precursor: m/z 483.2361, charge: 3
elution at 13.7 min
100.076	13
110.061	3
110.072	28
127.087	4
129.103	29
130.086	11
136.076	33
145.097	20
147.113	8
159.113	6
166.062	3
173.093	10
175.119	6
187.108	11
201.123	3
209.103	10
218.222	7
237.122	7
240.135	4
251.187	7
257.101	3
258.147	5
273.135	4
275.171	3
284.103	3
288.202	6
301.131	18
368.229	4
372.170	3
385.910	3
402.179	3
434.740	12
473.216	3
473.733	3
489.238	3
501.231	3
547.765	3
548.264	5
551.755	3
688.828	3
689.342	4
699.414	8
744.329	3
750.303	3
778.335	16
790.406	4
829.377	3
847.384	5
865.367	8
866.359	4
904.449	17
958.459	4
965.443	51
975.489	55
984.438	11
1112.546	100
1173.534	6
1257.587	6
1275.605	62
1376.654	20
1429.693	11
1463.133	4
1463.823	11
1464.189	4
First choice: ATYHANTEREQK
Reliability: 99%
Also possible: none close
Elemental formula: C60H94N20O22; Calculated mass: 1446.6852 Da; Cleavages seen: 8 of 11; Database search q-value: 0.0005; Protein: SWI/SNF-related matrix-associated actin-dependent regulator of chromatin subfamily A member 4 (SMARCA4, P51532); Species: Homo sapiens
Annotation:
147.113	y1
275.171	y2
790.406	y6
904.449	y7
975.489	y8
1112.546	y9
1275.605	y10
1376.654	y11
688.828	y11 2+
173.093	b2
473.216	b4
1173.534	b10
129.103	y1-H2O
130.086	y1-NH3
258.147	y2-NH3
958.459	y8-NH3
547.765	y9-H2O 2+
548.264	y9-NH3 2+
1257.587	y10-H2O
145.097	a2
209.103	int HA
273.135	int YH-CO
301.131	int YH
372.170	int YHA
402.179	int TYH
110.072	H immonium
136.076	Y immonium

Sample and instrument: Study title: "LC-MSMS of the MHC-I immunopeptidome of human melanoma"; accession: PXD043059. Organism(s): Homo sapiens. Sample conditions: extract: MHC class I immunoprecipitated peptides. The workflow contained no protease digestion step. Analysis was carried out on orbitrap.